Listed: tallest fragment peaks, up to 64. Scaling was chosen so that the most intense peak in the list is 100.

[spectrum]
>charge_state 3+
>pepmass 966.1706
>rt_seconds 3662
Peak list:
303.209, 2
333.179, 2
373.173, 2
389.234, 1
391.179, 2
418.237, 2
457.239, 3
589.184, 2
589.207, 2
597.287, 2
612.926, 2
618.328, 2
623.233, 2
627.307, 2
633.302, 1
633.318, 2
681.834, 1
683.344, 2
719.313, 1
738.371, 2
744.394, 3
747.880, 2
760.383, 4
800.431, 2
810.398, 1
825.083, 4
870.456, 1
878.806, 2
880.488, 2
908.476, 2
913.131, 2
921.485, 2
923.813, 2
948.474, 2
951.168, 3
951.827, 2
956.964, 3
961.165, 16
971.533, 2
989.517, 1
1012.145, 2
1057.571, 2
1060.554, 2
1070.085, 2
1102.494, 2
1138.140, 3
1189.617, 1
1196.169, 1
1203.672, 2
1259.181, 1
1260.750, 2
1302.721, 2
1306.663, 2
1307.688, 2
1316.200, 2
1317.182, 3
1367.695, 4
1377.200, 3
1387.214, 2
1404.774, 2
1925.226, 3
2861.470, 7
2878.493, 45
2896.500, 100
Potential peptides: {"QHNQDLINSSKDLTVLTTKGAENLEK": "fairly confident"}
Modified residues: none
Monoisotopic mass: 2895.4938 Da
Precursor mass error: -1.3 ppm
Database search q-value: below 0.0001
Fragment ions: [(389.234, "y3"), (633.318, "b11 2+"), (681.834, "b12-H2O 2+"), (719.313, "b6-NH3"), (738.371, "b13-H2O 2+"), (760.383, "y7"), (870.456, "y8-H2O"), (880.488, "y16 2+"), (971.533, "y9-H2O"), (989.517, "y9"), (1060.554, "b19-NH3 2+"), (1203.672, "y11"), (1259.181, "y23 2+"), (1302.721, "y12"), (1307.688, "y24-NH3 2+"), (1316.200, "y24 2+"), (2896.500, "precursor")]

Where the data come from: The specimen is from Flavobacterium johnsoniae. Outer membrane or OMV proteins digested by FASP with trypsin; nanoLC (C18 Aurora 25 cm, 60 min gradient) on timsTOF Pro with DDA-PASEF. Protein digestion was performed with trypsin. Spectra were acquired on timsTOF Pro.